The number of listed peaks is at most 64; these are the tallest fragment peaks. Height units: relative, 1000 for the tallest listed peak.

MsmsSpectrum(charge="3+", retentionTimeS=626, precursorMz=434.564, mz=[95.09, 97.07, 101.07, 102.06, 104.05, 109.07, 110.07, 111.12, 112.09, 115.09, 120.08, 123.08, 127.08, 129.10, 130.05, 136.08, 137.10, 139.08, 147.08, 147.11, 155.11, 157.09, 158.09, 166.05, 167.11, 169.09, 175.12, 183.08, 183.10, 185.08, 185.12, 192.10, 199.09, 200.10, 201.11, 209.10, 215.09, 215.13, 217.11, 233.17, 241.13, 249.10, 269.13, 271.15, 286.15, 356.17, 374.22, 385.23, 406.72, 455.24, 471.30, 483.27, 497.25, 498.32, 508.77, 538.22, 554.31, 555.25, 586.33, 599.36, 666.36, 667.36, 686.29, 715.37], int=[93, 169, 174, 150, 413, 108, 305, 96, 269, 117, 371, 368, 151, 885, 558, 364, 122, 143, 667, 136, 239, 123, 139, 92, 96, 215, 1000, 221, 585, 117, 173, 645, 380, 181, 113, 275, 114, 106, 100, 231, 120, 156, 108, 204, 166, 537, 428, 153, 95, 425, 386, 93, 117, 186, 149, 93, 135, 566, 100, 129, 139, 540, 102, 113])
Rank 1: REPGDMTALRR (99%)
Calculated monoisotopic mass: 1300.6670 Da; Share of listed intensity explained: 28%; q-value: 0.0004; Taxon: Nitrospira moscoviensis; Precursor neutral mass: 1300.670 Da
Annotation:
175.12: y1
183.10: b3-H2O++
555.25: b5
374.22: y6++
104.05: M immonium
112.09: R-NH3 immonium
498.32: y4-NH3
286.15: b2
102.06: E immonium
508.77: y9++
158.09: y1-NH3
599.36: y5-NH3
269.13: b2-NH3
686.29: b6
538.22: b5-NH3

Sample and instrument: The sample was sourced from Nitrospira moscoviensis. Sample details: strain: M-1; genome: NZ_CP011801.1; material: cells; medium: NOB mineral salts medium with nitrite; setting: membrane bioreactor, steady state; extract: membrane protein fraction (DDM solubilised). enzyme=trypsin. Mass spectrometer: Q Exactive.